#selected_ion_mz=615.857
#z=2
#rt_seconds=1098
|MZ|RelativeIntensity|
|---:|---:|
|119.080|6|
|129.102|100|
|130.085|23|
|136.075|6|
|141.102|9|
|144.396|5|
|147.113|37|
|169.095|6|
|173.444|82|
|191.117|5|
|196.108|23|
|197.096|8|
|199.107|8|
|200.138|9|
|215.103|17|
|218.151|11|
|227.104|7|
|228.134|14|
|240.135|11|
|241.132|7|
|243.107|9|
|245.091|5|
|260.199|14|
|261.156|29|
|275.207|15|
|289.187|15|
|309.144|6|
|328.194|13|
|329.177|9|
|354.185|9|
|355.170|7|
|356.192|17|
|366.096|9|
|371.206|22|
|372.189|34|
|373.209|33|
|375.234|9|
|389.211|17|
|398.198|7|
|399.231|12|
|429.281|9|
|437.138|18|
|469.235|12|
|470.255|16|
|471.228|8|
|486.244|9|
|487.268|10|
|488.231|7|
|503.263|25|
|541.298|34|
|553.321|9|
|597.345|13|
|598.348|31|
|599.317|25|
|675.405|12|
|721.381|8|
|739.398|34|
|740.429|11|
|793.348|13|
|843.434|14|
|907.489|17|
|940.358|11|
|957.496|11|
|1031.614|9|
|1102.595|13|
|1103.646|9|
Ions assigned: 147.113 y(1), 275.207 y(2), 675.405 y(6), 1102.595 y(10), 200.138 b(2), 329.177 b(3), 843.434 b(8), 129.102 y(1)-H2O, 130.085 y(1)-NH3
Call: KAENIASEIKK (very likely)
Molecular formula: C53H95N15O18
Intensity explained: 22%
Backbone bonds with an ion: 7 of 10
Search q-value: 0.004
Species: Fusobacterium nucleatum
Residues the ladder does not order: N4-I5, A6-E8

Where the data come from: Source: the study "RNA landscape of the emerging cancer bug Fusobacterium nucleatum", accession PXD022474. The sample analysed here came from Fusobacterium nucleatum subsp. nucleatum ATCC 23726. Sample conditions: strain: ATCC 23726. The digest was prepared with trypsin. For these measurements the instrument was Orbitrap Fusion and fragmentation was done by HCD.